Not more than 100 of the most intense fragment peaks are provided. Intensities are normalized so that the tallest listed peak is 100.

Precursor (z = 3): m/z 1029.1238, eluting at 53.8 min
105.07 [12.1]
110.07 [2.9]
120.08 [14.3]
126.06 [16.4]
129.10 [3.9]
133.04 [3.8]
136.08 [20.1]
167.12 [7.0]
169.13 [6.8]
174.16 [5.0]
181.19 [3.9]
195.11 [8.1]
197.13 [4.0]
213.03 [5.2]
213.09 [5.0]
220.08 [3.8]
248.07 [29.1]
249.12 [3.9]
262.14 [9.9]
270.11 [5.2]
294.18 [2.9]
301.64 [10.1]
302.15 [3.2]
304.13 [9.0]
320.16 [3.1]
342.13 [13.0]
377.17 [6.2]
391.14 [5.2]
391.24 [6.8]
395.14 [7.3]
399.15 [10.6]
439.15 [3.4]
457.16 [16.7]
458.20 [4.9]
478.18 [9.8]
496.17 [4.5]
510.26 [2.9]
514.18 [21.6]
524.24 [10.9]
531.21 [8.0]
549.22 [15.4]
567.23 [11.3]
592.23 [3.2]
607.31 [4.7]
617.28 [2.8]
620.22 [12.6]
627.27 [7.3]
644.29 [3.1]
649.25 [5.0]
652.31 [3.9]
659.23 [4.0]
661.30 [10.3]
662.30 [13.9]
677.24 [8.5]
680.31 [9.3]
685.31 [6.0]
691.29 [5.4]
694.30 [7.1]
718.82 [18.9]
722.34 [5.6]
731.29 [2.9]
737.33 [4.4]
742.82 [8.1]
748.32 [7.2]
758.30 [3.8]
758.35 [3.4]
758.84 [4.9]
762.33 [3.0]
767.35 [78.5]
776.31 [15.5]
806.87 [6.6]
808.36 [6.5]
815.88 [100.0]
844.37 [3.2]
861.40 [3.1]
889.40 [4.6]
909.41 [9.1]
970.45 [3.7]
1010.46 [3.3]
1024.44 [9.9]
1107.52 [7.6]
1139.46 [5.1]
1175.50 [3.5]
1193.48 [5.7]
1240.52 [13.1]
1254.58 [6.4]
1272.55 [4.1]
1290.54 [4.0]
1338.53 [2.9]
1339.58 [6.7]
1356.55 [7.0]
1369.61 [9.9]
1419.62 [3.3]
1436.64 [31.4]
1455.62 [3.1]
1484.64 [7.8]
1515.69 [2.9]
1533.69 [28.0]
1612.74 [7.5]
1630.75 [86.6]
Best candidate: SC[Carbamidomethyl]FTALGPDEDYVPPPVTDDTFHFDDK, strong
Mods: carbamidomethylation on C2
Calculated monoisotopic mass: 3084.3335 Da
Precursor error: +5.2 ppm
Share of listed intensity explained: 74%
Identified fragments:
262.14	y2
377.17	y3
524.24	y4
661.30	y5
808.36	y6
909.41	y7
1024.44	y8
1139.46	y9
1240.52	y10
1339.58	y11
1436.64	y12
718.82	y12^2
1533.69	y13
767.35	y13^2
1630.75	y14
815.88	y14^2
248.07	b2
395.14	b3
567.23	b5
680.31	b6
737.33	b7
1193.48	b11
1356.55	b12
1455.62	b13
129.10	y1-18
1515.69	y13-18
758.35	y13-18^2
758.84	y13-17^2
1612.74	y14-18
806.87	y14-18^2
478.18	b4-18
549.22	b5-18
662.30	b6-18
1338.53	b12-18
1272.55	b23-18^2
220.08	a2
652.31	a6
167.12	int. PP-28
169.13	int. VP-28
195.11	int. PP
197.13	int. VP
213.09	int. PD
249.12	int. FT
270.11	int. GPD
294.18	int. VPP
302.15	int. FTA-18
320.16	int. FTA
342.13	int. PDE
391.24	int. VPPP
399.15	int. GPDE
457.16	int. PDED
510.26	int. PPVTD
607.31	int. PPPVTD
620.22	int. PDEDY
110.07	imm. H
120.08	imm. F
133.04	imm. C(cam)
136.08	imm. Y

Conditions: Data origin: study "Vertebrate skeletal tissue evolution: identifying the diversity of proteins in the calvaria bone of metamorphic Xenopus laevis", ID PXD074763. Organism of origin: Xenopus laevis. Experimental condition: material: calvaria bone (frontoparietal); time: stage NF60 (metamorphic tadpole). Protein digestion was performed with trypsin. Instrument and fragmentation method: Q Exactive HF-X, HCD.